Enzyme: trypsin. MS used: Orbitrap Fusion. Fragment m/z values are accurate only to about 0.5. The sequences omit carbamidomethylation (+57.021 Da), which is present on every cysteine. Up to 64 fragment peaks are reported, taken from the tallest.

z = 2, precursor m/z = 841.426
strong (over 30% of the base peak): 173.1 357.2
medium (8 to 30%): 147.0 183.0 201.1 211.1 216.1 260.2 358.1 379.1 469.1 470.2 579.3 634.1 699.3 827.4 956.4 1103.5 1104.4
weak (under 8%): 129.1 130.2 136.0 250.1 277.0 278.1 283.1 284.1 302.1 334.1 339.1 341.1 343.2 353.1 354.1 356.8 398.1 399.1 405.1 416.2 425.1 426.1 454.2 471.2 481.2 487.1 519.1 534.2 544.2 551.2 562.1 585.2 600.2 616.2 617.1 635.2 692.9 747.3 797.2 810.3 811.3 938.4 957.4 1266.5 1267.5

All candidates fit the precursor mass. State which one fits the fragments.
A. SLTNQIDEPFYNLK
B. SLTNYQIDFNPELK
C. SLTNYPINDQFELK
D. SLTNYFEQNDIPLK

SLTNYFEQNDIPLK, candidate D. Tally of matched b and y ions: 8 for A, 11 for B, 9 for C and 15 for D.

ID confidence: 0.99
Explained peaks: 357.2 y3, 173.1 a2, 1103.5 y9, 201.1 b2, 358.1 y3 13C, 470.2 y4, 147.0 y1, 956.4 y8, 634.1 y10++, 1104.4 y9 13C, 183.0 b2-H2O, 827.4 y7, 699.3 y6, 260.2 y2, 579.3 b5, 810.3 y7-NH3, 1266.5 y10, 129.1 y1-H2O, 399.1 b4-NH3, 398.1 b4-H2O, 284.1 b3-H2O, 585.2 y5, 302.1 b3, 562.1 b5-NH3, 136.0 imm Y, 551.2 a5, 1267.5 y10 13C, 471.2 y4 13C, 957.4 y8 13C, 416.2 b4, 938.4 y8-H2O, 339.1 y3-H2O